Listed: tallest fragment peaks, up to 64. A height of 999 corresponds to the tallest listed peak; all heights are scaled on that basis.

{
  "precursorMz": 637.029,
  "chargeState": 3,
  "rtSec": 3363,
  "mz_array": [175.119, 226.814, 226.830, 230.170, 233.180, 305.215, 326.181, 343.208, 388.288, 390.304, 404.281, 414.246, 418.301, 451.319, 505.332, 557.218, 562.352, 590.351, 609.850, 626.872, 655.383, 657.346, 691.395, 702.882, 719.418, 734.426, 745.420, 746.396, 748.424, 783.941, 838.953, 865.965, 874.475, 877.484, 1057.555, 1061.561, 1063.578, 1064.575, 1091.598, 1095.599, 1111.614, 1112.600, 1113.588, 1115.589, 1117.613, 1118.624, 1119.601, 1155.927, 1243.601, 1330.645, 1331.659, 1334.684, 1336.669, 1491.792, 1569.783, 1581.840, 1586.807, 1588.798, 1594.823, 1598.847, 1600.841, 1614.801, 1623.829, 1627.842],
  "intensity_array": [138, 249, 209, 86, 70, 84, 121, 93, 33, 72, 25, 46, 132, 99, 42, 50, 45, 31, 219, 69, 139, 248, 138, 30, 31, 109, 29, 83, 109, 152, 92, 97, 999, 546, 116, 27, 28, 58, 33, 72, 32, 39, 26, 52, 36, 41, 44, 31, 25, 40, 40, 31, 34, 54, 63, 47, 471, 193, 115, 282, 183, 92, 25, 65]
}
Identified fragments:
- y1 +R, 175.119
- y3 +PA, 343.208
- y4 +A, 414.246
- y6 +GW, 657.346
- y8(2+) +K[TMTpro]E, 609.850
- y10(2+) +AD, 702.882
- y11 +S, 1491.792
- y11(2+), 746.396
- b1 +[TMTpro]-L, 418.301
- b2 +S, 505.332
- b4 +AD, 691.395
- b5(2+) +K[TMTpro], 562.352
- b6(2+) +E, 626.872
- b7(2+) +G, 655.383
- b8(2+) +W, 748.424
- b9(2+) +A, 783.941
- y3-NH3, 326.181
- a1, 390.304
- intact tag, 305.215
Ranking:
1. [TMTpro]-LSADK[TMTpro]EGWAPAR - high
Molecular formula: C73[13C]14H139N19[15N]4O24
Calculated mass: 1908.0714 Da
Share of listed intensity explained: 28%
Bonds covered: 9 of 11
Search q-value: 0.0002
Order taken from the database: A3-D4, P10-A11

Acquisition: Enzymatic digestion was performed using trypsin. MS used: Orbitrap Fusion Lumos.